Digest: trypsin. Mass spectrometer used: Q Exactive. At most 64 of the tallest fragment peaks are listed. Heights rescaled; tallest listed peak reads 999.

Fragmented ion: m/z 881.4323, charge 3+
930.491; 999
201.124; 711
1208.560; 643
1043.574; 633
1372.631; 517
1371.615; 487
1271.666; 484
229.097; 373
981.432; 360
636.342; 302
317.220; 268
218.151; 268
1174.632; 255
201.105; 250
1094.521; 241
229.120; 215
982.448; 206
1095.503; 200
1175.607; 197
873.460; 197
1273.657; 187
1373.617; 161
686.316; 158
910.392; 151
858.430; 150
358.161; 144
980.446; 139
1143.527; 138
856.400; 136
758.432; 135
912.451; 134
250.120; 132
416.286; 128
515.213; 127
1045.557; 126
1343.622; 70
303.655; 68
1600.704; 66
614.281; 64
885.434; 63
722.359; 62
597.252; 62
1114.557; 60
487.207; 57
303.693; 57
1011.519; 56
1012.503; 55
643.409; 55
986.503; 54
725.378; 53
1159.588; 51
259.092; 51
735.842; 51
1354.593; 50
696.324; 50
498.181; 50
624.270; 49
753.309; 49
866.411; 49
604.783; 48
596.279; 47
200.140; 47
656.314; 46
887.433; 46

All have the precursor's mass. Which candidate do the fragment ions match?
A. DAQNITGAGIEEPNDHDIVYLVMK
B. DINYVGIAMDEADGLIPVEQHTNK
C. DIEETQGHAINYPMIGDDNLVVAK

The answer is C, DIEETQGHAINYPMIGDDNLVVAK.

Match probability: 0.99
Labelled peaks: 200.14 -> y2-H2O, 201.12 -> a2, 218.15 -> y2, 229.12 -> b2, 259.09 -> internal EE, 317.22 -> y3, 358.16 -> b3, 416.29 -> y4, 487.21 -> b4, 596.28 -> b11-NH3++, 604.78 -> b11++, 636.34 -> y12++, 643.41 -> y6, 686.32 -> b12++, 758.43 -> y7, 858.43 -> y16-NH3++, 873.46 -> y8, 910.39 -> b8, 930.49 -> y9, 981.43 -> b9, 1043.57 -> y10, 1094.52 -> b10, 1174.63 -> y11, 1208.56 -> b11, 1271.67 -> y12, 1343.62 -> a12, 1354.59 -> b12-NH3, 1371.62 -> b12